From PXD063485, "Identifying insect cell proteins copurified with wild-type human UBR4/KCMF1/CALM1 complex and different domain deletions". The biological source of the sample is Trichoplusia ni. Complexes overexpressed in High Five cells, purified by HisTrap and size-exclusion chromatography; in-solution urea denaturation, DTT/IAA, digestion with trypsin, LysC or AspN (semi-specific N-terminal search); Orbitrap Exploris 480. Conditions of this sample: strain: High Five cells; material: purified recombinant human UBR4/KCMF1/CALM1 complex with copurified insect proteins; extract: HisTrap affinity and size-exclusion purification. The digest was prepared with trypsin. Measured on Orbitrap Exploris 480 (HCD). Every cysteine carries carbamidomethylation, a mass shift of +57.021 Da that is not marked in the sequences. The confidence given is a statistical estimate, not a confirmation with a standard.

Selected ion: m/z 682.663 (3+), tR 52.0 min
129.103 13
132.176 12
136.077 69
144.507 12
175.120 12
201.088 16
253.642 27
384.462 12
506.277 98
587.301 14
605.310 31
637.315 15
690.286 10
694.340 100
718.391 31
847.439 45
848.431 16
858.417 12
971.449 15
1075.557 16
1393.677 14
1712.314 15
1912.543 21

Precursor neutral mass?
The calculation (m/z − 1.00728) × 3 returns 2044.967 Da.

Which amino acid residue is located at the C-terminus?
It is arginine (R).

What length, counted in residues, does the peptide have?
It has 18 residues.

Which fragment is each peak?
ion	m/z
y1 +R	175.120
y4 +PFS	506.277
y4^2+	253.642
y5 +M	637.315
y6 +G	694.340
y8 +NY	971.449
b2 +EA	201.088
b6	605.310
b7 +I	718.391
b8 +E	847.439
b10 +LD	1075.557
b6-18	587.301
immonium Y	136.077

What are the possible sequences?
EAPHAVIELDNYGMPFSR (0.99)